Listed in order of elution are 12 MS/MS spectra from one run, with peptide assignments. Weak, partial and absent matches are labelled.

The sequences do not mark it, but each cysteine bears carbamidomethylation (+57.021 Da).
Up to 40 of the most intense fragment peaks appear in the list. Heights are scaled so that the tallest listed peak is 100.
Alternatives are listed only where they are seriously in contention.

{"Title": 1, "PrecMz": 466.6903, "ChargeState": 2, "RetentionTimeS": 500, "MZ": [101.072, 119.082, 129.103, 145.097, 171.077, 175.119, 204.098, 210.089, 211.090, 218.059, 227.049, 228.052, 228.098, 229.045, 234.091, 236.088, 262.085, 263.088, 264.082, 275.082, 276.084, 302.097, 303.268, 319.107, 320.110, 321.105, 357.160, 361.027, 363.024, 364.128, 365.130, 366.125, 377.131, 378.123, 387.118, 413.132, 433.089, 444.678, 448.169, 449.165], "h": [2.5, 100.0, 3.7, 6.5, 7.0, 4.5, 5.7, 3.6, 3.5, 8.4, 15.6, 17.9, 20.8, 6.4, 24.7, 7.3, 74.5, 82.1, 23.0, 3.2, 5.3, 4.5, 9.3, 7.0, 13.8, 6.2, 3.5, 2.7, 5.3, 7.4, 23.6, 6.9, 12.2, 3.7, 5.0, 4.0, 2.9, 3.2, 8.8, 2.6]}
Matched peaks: nothing assigned
Rank 1: unassigned

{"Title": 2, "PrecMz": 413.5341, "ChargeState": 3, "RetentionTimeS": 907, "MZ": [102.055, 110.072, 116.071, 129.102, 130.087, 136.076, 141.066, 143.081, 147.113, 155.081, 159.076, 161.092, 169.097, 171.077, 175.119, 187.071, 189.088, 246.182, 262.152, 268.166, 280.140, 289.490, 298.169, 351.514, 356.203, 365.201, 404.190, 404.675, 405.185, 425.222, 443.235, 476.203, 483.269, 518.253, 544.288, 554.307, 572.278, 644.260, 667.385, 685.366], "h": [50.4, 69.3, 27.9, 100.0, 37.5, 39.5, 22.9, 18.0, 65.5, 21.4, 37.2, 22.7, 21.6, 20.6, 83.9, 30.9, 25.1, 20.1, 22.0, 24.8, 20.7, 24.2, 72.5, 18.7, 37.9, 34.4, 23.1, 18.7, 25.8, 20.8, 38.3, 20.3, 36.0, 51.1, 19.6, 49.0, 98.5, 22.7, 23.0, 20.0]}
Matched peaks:
mz,ion
175.12,y1+
298.17,y4++
351.51,y8+++
187.07,b2+
644.26,b6+
425.22,y6-NH3++
518.25,y8-NH3++
159.08,a2+
102.06,immonium E
136.08,immonium Y
Rank 1: GEADRDTYRR (speculative)
Apparently also in the isolation window: RAQSELAAHQK/3 at m/z 413.56, with y1+ 147.11, b3+ 356.20, b4+ 443.24, y4+ 483.27, y5+ 554.31, b5+ 572.28, y6+ 667.39, b6+ 685.37

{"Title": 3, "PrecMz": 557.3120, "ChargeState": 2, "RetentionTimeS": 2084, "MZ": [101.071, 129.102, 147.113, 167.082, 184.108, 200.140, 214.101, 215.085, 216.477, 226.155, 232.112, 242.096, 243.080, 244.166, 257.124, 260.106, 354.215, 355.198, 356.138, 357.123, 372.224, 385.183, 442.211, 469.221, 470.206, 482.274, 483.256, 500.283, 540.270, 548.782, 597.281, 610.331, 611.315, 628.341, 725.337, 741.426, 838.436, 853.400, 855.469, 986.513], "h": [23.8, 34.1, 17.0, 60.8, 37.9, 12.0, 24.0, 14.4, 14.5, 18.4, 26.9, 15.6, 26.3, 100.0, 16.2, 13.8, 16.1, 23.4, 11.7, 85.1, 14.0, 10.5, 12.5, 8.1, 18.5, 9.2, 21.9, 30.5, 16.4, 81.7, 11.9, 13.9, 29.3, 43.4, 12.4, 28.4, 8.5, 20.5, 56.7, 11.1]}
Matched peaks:
mz,ion
147.11,y1+
244.17,y2+
628.34,b7+
741.43,b8+
129.10,y1-H2O+
226.16,y2-H2O+
355.20,y3-H2O+
610.33,b7-H2O+
Rank 1: LEAVGTGIEPK (tentative)
Apparently also in the isolation window: QMNLQQQPK/2 at m/z 557.79, with b2+ 260.11, y3+ 372.22, y4+ 500.28, y7+ 855.47, y8+ 986.51

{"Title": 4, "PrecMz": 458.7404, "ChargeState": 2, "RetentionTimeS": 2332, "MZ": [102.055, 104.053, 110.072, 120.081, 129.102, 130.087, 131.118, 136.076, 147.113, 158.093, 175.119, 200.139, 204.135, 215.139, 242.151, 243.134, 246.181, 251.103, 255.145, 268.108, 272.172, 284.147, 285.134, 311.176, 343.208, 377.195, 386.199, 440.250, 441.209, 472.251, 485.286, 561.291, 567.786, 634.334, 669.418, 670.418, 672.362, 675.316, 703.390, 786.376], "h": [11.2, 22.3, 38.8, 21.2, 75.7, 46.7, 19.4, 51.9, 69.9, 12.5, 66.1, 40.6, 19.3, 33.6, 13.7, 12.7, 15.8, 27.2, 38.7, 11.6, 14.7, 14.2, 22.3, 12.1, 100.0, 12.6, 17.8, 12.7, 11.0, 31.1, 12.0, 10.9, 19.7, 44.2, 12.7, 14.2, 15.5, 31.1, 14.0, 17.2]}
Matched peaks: nothing assigned
Rank 1: not identified

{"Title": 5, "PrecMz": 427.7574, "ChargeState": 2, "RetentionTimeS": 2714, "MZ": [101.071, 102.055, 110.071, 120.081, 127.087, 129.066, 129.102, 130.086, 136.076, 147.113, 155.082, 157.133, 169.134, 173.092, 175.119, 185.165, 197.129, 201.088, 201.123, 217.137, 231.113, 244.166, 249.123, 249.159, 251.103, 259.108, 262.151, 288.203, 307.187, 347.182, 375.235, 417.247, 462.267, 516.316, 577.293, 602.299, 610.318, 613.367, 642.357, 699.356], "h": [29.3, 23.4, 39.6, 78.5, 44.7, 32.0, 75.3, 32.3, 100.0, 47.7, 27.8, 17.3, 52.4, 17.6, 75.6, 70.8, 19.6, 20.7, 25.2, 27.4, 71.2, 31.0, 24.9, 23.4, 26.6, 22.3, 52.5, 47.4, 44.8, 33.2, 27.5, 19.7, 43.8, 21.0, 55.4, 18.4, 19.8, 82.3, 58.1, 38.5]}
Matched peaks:
mz,ion
147.11,y1+
642.36,y5+
129.10,y1-H2O+
130.09,y1-NH3+
185.17,a2+
102.06,immonium E
110.07,immonium H
Rank 1: VLEHTKK (tentative)

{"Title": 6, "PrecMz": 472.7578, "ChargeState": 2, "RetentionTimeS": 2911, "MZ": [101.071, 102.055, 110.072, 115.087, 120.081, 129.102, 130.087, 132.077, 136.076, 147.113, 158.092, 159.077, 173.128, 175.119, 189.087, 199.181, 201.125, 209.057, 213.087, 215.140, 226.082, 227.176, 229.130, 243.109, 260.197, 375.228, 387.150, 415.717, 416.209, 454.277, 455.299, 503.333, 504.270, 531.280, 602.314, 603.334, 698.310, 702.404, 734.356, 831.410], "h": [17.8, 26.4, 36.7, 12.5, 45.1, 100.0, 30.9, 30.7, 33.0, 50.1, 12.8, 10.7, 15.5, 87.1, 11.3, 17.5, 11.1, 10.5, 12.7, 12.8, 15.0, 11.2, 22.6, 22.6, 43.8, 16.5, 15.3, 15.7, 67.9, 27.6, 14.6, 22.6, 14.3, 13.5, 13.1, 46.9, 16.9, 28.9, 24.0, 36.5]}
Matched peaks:
mz,ion
147.11,y1+
260.20,y2+
375.23,y3+
504.27,y4+
603.33,y5+
702.40,y6+
243.11,b2+
129.10,y1-H2O+
130.09,y1-NH3+
226.08,b2-NH3+
101.07,immonium Q
102.06,immonium E
Rank 1: NQVVEDLK (firm)
PTMs: none
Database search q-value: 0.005
Protein: Disheveled-associated activator of morphogenesis 2 (DAAM2, Q86T65)
Organism: Homo sapiens

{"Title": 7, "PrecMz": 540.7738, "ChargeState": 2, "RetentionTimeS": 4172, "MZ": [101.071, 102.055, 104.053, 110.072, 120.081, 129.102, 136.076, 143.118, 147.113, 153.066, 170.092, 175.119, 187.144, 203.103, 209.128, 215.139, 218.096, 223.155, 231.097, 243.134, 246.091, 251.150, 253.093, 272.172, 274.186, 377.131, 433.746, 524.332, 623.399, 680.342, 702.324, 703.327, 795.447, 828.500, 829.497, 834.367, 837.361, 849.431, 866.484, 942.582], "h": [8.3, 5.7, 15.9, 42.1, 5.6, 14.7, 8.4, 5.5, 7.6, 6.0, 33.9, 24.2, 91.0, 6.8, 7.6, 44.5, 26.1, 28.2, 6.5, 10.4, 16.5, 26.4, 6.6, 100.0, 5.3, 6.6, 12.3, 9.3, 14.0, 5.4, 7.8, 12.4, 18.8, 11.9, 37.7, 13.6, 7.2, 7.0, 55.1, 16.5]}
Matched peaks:
mz,ion
147.11,y1+
680.34,y5+
243.13,b2+
129.10,y1-H2O+
215.14,a2+
102.06,immonium E
136.08,immonium Y
Rank 1: LEGTPYLCK (tentative)
Apparently also in the isolation window: TLAGDVHIVR/2 at m/z 540.81, with y1+ 175.12, y2+ 274.19, y4+ 524.33, y5+ 623.40, y7+ 795.45, y8+ 866.48

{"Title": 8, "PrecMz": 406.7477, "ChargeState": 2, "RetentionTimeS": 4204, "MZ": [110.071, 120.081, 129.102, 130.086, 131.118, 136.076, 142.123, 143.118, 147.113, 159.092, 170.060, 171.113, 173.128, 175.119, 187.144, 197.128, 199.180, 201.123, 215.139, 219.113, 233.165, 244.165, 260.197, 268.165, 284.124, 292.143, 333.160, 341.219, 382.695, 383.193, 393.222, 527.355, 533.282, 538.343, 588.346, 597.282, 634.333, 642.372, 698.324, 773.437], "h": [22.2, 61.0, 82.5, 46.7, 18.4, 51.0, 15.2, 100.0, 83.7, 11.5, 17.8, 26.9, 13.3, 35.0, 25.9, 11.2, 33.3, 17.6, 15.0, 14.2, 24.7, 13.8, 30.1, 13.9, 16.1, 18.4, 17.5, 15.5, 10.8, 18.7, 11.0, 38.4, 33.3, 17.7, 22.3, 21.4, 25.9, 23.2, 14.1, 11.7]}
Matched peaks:
mz,ion
147.11,y1+
260.20,y2+
527.36,y5+
171.11,b2+
129.10,y1-H2O+
130.09,y1-NH3+
143.12,a2+
268.17,internal IPG
383.19,internal DIPG
Rank 1: AVDIPGLK (fair)

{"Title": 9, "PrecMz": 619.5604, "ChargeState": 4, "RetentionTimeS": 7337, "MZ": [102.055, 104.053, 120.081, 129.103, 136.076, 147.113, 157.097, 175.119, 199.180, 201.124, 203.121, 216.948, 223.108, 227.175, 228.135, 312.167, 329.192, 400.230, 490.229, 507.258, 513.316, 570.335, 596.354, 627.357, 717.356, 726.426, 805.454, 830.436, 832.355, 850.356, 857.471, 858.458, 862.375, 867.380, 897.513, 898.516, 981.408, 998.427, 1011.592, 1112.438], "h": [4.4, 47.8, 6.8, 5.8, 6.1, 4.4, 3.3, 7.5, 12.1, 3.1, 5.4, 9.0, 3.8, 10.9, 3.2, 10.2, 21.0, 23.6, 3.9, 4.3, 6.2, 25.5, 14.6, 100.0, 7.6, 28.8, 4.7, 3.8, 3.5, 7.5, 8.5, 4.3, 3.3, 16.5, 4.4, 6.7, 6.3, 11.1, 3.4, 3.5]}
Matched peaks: nothing assigned
Rank 1: unidentified

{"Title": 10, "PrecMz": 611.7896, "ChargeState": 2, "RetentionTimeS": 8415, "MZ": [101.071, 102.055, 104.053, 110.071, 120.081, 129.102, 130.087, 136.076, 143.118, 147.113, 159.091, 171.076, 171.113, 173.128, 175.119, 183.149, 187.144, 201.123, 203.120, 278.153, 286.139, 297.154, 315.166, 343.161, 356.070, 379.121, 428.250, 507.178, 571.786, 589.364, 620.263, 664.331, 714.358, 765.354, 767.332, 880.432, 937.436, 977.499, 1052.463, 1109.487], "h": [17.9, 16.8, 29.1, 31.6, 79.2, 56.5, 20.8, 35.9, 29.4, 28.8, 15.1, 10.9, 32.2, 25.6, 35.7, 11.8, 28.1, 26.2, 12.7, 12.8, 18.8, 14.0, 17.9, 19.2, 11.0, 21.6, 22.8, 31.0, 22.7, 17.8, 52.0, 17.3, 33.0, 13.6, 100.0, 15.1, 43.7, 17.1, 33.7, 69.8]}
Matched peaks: nothing assigned
Rank 1: no confident match

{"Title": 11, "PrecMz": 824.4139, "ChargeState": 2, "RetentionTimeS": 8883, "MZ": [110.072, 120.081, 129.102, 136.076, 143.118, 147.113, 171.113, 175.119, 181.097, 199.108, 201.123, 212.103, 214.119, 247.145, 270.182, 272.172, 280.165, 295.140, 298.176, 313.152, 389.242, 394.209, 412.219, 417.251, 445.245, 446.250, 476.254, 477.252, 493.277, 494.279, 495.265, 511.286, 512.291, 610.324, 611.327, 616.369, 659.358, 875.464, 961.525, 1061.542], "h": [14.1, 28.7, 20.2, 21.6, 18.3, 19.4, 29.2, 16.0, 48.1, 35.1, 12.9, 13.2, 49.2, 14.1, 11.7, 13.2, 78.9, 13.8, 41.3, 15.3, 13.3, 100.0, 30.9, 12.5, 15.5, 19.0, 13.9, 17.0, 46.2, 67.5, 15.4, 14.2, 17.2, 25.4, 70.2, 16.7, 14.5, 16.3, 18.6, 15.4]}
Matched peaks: nothing assigned
Rank 1: not identified

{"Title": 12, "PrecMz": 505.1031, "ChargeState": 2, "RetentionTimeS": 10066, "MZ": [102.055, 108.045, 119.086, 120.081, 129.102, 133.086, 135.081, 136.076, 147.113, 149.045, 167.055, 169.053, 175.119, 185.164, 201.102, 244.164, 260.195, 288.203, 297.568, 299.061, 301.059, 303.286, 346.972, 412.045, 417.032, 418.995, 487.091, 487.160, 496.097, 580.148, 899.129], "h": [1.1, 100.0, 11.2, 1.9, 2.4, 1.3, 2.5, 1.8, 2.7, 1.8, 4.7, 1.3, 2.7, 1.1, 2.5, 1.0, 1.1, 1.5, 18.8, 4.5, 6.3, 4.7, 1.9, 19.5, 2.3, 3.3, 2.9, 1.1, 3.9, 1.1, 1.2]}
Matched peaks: nothing assigned
Rank 1: no peptide assigned

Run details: Sample origin: Homo sapiens. Sample conditions: material: brain tissue; clinical group: idiopathic Parkinson's disease. Protease used: trypsin. The instrument in this experiment was Q Exactive HF; ions were fragmented by HCD.